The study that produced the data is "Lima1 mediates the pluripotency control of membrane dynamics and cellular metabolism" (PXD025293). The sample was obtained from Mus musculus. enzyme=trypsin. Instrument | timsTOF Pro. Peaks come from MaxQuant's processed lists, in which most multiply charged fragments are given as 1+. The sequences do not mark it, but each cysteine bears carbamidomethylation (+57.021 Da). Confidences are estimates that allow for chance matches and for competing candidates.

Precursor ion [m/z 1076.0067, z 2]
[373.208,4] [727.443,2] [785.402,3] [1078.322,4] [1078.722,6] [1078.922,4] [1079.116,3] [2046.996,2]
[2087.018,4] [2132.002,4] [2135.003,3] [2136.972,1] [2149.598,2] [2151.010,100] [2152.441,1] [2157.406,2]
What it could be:
- FHM[Oxidation]VDGNVTGEFTDLVPEK [low, 60%]
Ions assigned: y3 at 373.208, prec at 2151.010